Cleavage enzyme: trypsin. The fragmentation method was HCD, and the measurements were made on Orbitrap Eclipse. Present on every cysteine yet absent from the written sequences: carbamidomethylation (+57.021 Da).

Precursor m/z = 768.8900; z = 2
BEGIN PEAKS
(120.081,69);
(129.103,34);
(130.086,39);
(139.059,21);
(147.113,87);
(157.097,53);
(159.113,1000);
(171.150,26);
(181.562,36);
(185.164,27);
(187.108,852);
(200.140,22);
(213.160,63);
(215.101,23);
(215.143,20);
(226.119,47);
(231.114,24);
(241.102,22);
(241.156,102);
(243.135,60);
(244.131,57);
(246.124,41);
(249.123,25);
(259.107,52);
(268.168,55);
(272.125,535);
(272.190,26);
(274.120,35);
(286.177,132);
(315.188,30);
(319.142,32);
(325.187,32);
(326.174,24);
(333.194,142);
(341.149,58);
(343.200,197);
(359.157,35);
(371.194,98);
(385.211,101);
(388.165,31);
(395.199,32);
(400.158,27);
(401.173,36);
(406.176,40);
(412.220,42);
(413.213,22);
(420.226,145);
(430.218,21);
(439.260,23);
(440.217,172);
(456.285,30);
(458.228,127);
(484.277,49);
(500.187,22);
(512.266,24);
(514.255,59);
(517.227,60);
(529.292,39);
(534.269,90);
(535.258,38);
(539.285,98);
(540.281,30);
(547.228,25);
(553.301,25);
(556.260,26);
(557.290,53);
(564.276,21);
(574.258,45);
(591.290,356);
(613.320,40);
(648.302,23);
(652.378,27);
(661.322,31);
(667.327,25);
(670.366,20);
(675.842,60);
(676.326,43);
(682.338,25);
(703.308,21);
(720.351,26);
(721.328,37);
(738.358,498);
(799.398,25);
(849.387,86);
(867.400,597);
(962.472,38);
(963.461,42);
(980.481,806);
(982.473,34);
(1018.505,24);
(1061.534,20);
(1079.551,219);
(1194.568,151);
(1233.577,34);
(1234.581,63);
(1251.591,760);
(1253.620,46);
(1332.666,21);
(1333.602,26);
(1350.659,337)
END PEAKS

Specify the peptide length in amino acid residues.
Its length is 14 residues.

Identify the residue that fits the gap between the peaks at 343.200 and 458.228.
Measured gap 115.028 versus residue mass 115.027: a match to aspartate (D).

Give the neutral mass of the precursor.
Neutral mass: 1535.765 Da; formula: (m/z − 1.00728) × 2.

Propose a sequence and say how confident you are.
SVVGDVLEFGNSWK [very high]

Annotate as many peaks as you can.
120.081,Imm-F
129.103,y1-H2O
130.086,y1-NH3
147.113,y1
157.097,int(VG)
159.113,a2
185.164,int(VL-CO)
187.108,b2
213.160,int(VL)
215.101,int(DV)
243.135,int(LE)
246.124,int(SW-CO)
268.168,b3-H2O
272.125,int(VGD)
274.120,int(SW)
286.177,b3
319.142,int(FGN)
325.187,b4-H2O
333.194,y2
343.200,b4
371.194,int(VVGD)
385.211,int(GDVL)
388.165,int(NSW)
406.176,int(FGNS)
420.226,y3
440.217,b5-H2O
458.228,b5
534.269,y4
539.285,b6-H2O
540.281,y9++
557.290,b6
574.258,y5-NH3
591.290,y5
652.378,b7-H2O
667.327,y12-NH3++
670.366,b7
675.842,y12++
720.351,y6-H2O
721.328,y6-NH3
738.358,y6
849.387,y7-H2O
867.400,y7
962.472,y8-H2O
963.461,y8-NH3
980.481,y8
1061.534,y9-H2O
1079.551,y9
1194.568,y10
1233.577,y11-H2O
1234.581,y11-NH3
1251.591,y11
1332.666,y12-H2O
1350.659,y12

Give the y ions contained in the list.
y1, y2, y3, y4, y5, y6, y7, y8, y9, y10, y11 and y12.

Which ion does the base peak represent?
m/z 159.113: a2, the first 2 residues (SV), charge 1+, minus CO.

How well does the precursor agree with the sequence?
The expected m/z is 768.8883, making the error +2.2 ppm.

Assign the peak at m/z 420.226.
m/z 420.226 is identified as y3, representing the last 3 residues (SWK), charge 1+.